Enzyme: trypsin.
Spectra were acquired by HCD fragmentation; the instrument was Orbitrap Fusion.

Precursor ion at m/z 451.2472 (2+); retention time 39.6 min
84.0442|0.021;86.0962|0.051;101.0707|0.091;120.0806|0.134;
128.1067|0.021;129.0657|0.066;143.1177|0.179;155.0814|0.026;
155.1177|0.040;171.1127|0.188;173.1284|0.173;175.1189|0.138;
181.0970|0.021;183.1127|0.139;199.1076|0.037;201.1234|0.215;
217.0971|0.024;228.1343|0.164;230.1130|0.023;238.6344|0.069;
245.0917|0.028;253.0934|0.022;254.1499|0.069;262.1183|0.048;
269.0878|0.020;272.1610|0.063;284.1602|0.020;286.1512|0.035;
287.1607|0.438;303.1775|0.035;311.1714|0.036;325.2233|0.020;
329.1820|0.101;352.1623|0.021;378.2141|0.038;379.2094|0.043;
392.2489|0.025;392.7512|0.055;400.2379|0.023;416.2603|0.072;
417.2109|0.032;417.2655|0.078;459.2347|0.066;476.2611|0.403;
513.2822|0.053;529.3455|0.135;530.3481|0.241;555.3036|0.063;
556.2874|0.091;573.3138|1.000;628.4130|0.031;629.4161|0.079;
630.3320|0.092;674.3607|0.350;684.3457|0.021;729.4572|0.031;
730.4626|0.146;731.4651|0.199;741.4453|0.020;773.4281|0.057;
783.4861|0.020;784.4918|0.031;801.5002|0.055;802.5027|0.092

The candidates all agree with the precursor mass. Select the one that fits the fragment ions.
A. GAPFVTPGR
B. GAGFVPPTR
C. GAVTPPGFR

C, that is, GAVTPPGFR. b and y ions that find a matching peak: 4 for A, 3 for B and 11 for C.

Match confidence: secure
Ions assigned: 175.1189 y1, 379.2094 y3, 476.2611 y4, 238.6344 y4++, 573.3138 y5, 287.1607 y5++, 674.3607 y6, 773.4281 y7, 129.0657 b2, 228.1343 b3, 329.1820 b4, 459.2347 y4-NH3, 556.2874 y5-NH3, 378.2141 y7-H2O++, 311.1714 b4-H2O, 101.0707 a2, 143.1177 internal AV-CO, 155.0814 internal PG, 171.1127 internal AV, 173.1284 internal VT-CO, 181.0970 internal TP-H2O, 183.1127 internal VT-H2O, 199.1076 internal TP, 201.1234 internal VT, 254.1499 internal AVT-H2O, 272.1610 internal AVT, 120.0806 imm(F)